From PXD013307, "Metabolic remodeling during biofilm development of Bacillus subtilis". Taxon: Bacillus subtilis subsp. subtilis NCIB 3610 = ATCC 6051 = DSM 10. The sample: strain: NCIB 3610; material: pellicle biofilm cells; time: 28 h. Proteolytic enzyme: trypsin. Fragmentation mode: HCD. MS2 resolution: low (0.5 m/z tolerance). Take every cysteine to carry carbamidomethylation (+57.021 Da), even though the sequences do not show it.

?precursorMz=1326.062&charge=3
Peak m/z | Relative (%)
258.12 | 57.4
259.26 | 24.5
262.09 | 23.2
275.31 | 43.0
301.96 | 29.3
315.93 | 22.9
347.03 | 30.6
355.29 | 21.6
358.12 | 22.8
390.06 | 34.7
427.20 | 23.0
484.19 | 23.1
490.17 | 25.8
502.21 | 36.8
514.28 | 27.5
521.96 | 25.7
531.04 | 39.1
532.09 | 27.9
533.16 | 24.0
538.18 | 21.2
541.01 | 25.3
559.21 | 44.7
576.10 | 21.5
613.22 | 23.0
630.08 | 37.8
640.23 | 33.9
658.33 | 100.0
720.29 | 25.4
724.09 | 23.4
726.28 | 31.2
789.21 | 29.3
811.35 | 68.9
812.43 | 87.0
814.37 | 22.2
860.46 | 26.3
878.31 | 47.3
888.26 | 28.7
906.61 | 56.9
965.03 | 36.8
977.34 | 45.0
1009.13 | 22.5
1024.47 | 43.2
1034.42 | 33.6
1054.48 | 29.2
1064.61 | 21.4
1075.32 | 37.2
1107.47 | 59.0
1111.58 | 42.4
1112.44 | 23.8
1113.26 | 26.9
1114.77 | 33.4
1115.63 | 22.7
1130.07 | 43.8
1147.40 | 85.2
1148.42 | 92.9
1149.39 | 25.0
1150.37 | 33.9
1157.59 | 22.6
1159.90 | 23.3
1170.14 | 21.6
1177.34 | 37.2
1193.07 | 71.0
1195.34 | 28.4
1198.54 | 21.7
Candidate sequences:
1. VGEDTGVTFAGIPLGHEFTSLVLALLQVSGRPPKVDQK - 99%
Monoisotopic mass: 3975.1470 Da
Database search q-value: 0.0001
Protein match: NADH dehydrogenase (ahpF, P42974)
Residues: 69-106
Taxon: Bacillus subtilis
Stretches of unproven order: V1-T5, T8-A10, P13-E17, S20-V22, L23-V28, G30-R31, P32-V35, Q37-K38
Assignments: 658.33 b7, 1148.42 y21++, 1147.40 b12, 811.35 y7, 258.12 a3, 977.34 b10, 559.21 b6, 1024.47 y9, 275.31 y2, 1111.58 y10, 1075.32 y20++, 502.21 b5, 965.03 b19++, 390.06 y3, 640.23 b7-H2O, 1034.42 b11, 1114.77 b22++, 1112.44 y10 iso1, 484.19 b5-H2O or y8++